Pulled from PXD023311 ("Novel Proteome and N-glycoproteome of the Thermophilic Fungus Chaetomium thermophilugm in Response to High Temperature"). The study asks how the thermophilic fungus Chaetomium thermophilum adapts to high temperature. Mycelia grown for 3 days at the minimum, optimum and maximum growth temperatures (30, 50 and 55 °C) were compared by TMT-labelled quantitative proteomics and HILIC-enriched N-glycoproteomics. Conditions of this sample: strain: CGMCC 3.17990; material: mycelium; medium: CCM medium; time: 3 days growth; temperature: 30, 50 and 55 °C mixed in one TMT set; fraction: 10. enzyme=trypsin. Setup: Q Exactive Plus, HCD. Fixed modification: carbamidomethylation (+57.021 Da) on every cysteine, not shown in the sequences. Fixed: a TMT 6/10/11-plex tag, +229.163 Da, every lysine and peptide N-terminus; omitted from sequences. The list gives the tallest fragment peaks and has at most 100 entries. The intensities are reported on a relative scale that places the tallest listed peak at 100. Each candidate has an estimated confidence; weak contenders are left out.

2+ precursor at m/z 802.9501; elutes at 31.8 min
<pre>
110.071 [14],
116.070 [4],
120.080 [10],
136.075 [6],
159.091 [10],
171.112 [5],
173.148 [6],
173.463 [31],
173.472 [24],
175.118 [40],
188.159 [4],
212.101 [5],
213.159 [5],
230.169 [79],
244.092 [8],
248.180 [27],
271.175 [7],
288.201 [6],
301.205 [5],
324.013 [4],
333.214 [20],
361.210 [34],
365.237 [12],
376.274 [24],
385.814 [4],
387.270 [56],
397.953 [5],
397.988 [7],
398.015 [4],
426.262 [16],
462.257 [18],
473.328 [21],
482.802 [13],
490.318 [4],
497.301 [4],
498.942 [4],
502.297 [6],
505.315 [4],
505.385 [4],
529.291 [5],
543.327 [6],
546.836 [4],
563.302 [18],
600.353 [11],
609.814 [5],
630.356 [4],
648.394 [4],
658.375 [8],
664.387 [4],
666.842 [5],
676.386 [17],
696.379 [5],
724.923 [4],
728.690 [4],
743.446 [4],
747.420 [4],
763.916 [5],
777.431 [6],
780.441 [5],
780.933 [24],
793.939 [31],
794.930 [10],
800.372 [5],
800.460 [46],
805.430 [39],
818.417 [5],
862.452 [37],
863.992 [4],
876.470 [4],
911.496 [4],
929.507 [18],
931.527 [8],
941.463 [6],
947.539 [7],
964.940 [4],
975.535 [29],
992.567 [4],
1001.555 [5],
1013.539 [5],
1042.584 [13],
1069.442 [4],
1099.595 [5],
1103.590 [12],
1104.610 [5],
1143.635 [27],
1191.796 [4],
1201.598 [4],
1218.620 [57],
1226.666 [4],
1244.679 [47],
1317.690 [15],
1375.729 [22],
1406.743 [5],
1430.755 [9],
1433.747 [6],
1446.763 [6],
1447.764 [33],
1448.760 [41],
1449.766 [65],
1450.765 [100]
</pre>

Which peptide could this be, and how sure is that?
{"MTTLEGLQDVLR": "90%"}

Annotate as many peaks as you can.
cleaved tag	230.169
b9	1218.620
y3	387.270
y11	1244.679
y7	800.460
y1	175.118
b5	805.430
b6	862.452
b1	361.210
precursor-H2O(2+)	793.939
b7	975.535
y10	1143.635
a1	333.214
b3	563.302
b2	462.257
y8	929.507
b4	676.386
b10	1317.690
y9	1042.584
b8	1103.590
int. QD	244.092
b4-H2O	658.375
a7	947.539
y2-NH3	271.175
a5	777.431
y2	288.201
y4	502.297
int. GL	171.112
int. VL	213.159
y11-H2O	1226.666
y5	630.356
b9-NH3	1201.598
y8-H2O	911.496
a4	648.394

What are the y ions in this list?
y1, y2, y3, y4, y5, y7, y8, y9, y10 and y11.

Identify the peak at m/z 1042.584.
The peak at m/z 1042.584 is y9: the last 9 residues (LEGLQDVLR), charge 1+.

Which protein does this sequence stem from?
Protein-lysine N-methyltransferase EFM4 (EFM4, G0S6J0, Chaetomium thermophilum), residues 785 to 796.